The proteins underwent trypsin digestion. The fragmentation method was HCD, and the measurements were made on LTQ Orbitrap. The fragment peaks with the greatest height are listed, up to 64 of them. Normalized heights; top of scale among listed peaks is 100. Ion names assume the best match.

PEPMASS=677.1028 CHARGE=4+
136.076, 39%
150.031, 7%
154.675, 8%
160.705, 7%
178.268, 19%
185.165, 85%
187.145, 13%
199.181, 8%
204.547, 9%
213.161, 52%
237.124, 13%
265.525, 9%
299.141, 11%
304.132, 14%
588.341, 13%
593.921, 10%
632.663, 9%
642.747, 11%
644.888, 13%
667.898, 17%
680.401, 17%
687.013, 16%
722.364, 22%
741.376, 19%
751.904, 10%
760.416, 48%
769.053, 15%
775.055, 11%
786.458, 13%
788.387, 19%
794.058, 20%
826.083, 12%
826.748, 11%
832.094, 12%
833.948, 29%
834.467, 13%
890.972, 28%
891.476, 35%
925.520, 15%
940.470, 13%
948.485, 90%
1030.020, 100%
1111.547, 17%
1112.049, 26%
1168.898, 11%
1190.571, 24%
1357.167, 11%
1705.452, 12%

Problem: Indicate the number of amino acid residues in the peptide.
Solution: 23 amino acid residues.

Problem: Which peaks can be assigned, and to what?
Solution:
722.364: y6
588.341: y10(2+)
644.888: y11(2+) +I
680.401: y12(2+) +A
760.416: y13(2+) +C(+57.02)
833.948: y14(2+) +F
890.972: y15(2+) +N
948.485: y16(2+) +D
632.663: y16(3+)
1030.020: y17(2+) +Y
687.013: y17(3+)
1111.547: y18(2+) +Y
741.376: y18(3+)
775.055: y19(3+) +T
1190.571: y20(2+) +G
794.058: y20(3+)
213.161: b2 +VL
751.904: y13-NH3(2+)
185.165: a2
136.076: imm. Y
891.476: y15(2+)+i
1112.049: y18(2+)+i

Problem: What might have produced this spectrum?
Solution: VLIGTYYDNFC(+57.02)AIARLIGTKTC(+57.02)R (0.99)